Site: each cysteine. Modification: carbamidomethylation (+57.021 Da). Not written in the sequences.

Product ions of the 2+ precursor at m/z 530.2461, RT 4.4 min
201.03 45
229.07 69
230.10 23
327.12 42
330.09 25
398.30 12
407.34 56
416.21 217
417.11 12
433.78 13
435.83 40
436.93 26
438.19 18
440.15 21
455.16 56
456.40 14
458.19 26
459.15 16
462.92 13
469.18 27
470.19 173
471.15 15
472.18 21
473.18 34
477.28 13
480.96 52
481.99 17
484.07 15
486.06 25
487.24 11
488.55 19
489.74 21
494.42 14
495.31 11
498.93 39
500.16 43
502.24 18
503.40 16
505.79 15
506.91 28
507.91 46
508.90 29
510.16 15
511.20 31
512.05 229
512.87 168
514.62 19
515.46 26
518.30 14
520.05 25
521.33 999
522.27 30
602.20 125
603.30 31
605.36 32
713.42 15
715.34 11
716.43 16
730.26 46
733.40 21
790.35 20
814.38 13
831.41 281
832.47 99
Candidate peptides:
- VETQFQNGH (almost certain)
Modifications: none
Chemical formula: C45H66N14O16
Monoisotopic mass: 1058.4781 Da
Error: -0.4 ppm
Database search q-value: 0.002
Protein match: Acetyl-CoA carboxylase 1 (Acaca, Q5SWU9)
Order not fixed by the main ion series: V1-E2, N7-H9
Fragment matches:
- 521.33: p-H2O++
- 831.41: y7+
- 416.21: y7++
- 602.20: y5+
- 832.47: y7+ iso1
- 229.07: b2+
- 455.16: y4+
- 730.26: y6+
- 201.03: a2+
- 327.12: y3+
- 605.36: b5+
- 603.30: y5+ iso1
- 458.19: b4+
- 330.09: b3+
- 733.40: b6+
- 440.15: b4-H2O+

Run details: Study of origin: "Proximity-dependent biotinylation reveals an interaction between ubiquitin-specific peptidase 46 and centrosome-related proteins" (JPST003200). The sample was obtained from Mus musculus. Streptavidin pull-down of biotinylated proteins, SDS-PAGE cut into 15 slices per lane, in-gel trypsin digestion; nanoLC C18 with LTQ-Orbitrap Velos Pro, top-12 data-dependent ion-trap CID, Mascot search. Recorded for this sample: strain: Neuro2a; material: cells; treatment: biotin; extract: streptavidin pull-down, SDS-PAGE gel slice, in-gel trypsin digest; method: nanoLC C18, LTQ-Orbitrap Velos Pro, data-dependent CID. The proteins were cleaved with trypsin. Fragment tolerance: 0.5 m/z.